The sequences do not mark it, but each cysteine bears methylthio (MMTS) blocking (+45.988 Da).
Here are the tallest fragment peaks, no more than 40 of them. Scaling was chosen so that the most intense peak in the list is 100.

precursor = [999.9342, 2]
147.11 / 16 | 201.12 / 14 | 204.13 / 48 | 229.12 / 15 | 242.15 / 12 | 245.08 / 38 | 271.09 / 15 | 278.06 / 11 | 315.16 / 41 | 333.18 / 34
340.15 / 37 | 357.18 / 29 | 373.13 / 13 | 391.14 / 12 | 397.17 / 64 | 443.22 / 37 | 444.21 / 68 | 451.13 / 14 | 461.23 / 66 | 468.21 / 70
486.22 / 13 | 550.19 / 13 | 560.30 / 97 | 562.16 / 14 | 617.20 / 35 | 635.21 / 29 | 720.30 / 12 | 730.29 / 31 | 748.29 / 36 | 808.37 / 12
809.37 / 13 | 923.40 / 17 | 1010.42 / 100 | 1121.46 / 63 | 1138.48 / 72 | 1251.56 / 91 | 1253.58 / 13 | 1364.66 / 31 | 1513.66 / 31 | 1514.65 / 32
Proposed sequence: EDLGACLLQSDCVVQEGK
P(correct): 99%
Alternative assignments: n/a
Modified residues: only the fixed ones
Elemental formula: C80H135N21O30S4
Precursor error: -1.4 ppm
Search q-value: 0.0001
Protein match: Cytochrome c oxidase assembly factor 5 (COA5, Q86WW8)
Protein positions: 19-36
Species: Homo sapiens
Precursor neutral mass: 1997.854 Da
Order not shown by the fragments: E1-D2, L3-A5, C12-V13
Fragment ions:
y1	147.11
internal DL-28	201.12
y2	204.13
internal DL	229.12
internal LQ	242.15
b2	245.08
internal GAC	278.06
y3-18	315.16
y3	333.18
b3-18	340.15
internal VQE	357.18
internal LGAC	391.14
b4-18	397.17
y4-18	443.22
y4-17	444.21
internal SDCV	451.13
y4	461.23
b5-18	468.21
b5	486.22
y5	560.30
b6-18	617.20
b6	635.21
a7	720.30
b7-18	730.29
b7	748.29
y7	808.37
y7 iso1	809.37
y8	923.40
y9	1010.42
y10-17	1121.46
y10	1138.48
y11	1251.56
y12	1364.66
y13	1513.66
y13 iso1	1514.65

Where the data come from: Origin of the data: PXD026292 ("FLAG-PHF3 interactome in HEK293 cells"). Sample from Homo sapiens. The study identifies PHF3 as a reader of the phosphorylated RNA polymerase II C-terminal domain and a regulator of transcription and mRNA stability. This dataset maps the PHF3 interactome: FLAG-tagged PHF3 was transiently expressed in HEK293T cells and immunoprecipitated with anti-FLAG beads, with empty-vector immunoprecipitations as controls, across several independent experiments. Recorded for this sample: strain: HEK293T; material: cells (anti-FLAG immunoprecipitate); time: 48 h after transfection; extract: glycine eluate, trypsin digest. Proteolysis: trypsin. Peptides were fragmented with HCD and the spectra were recorded on Q Exactive.